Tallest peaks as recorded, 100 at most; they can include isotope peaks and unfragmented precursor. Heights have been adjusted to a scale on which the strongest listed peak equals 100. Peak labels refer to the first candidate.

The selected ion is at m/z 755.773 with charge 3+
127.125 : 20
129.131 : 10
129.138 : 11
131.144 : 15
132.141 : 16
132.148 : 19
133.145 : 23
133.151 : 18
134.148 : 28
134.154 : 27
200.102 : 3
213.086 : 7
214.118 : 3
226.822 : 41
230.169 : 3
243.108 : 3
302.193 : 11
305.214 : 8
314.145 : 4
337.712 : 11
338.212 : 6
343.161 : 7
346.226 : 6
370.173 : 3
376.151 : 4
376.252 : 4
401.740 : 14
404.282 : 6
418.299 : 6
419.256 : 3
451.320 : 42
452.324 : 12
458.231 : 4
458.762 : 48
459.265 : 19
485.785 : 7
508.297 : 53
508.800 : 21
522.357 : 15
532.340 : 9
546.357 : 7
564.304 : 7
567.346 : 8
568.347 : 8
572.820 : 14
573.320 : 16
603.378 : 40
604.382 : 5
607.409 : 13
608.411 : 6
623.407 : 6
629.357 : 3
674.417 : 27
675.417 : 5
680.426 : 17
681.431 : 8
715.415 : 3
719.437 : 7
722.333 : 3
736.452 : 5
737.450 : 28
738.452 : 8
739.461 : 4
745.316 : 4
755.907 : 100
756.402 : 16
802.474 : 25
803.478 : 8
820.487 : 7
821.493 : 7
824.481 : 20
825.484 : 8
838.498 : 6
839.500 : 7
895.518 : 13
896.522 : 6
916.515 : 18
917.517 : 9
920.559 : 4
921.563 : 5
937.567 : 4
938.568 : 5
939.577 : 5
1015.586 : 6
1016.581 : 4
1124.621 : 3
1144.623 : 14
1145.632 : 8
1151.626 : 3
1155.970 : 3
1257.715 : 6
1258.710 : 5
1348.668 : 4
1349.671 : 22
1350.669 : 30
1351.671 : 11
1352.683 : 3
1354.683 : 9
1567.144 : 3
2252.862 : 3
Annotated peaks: 451.320 is y1 +K[TMTpro]; 522.357 is y2 +A; 623.407 is y3 +T; 680.426 is y4 +G; 737.450 is y5 +G; 824.481 is y6 +S; 895.518 is y7 +A; 419.256 is b1 +[TMTpro]-N; 532.340 is b2 +L; 603.378 is b3 +A; 674.417 is b4 +A; 802.474 is b5 +Q; 916.515 is b6 +N; 1015.586 is b7 +V; 1144.623 is b8 +E; 1257.715 is b9 +L; 719.437 is y5-H2O; 314.145 is int AQN; 343.161 is int NVE; 305.214 is whole tag; 127.125 is reporter; 129.131 is reporter; 129.138 is reporter; 131.144 is reporter; 132.141 is reporter; 132.148 is reporter; 133.145 is reporter; 133.151 is reporter; 134.148 is reporter; 134.154 is reporter; 452.324 is y1 iso1; 604.382 is b3 iso1; 675.417 is b4 iso1; 681.431 is y4 iso1; 738.452 is y5 iso1; 739.461 is y5 iso2; 803.478 is b5 iso1; 825.484 is y6 iso1; 896.522 is y7 iso1; 917.517 is b6 iso1; 1016.581 is b7 iso1; 1145.632 is b8 iso1; 1258.710 is b9 iso1
Best hit: [TMTpro]-NLAAQNVELIASGGTAK[TMTpro] [confident, 99%]
Chemical formula: C86[13C]14H171N23[15N]4O31; Share of listed intensity explained: 48%; Bond coverage: 16 of 16; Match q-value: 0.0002; From protein: Bifunctional purine biosynthesis protein PurH (purH, Q6MIZ2); Location: 23-39; Protein's organism: Bdellovibrio bacteriovorus; Order not fixed by the main ion series: none
Probable co-eluting peptide: [TMTpro]-VYLGTVPDYSQEGVK[TMTpro]/3 at m/z 755.09, with 567.346 is b2; 607.409 is y3; 736.452 is y4; 838.498 is b5; 937.567 is b6

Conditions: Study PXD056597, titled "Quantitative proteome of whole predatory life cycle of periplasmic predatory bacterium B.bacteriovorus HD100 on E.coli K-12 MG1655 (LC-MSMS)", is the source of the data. The sample derives from Bdellovibrio bacteriovorus HD100. Proteins were digested with trypsin. Instrument = Orbitrap Fusion Lumos.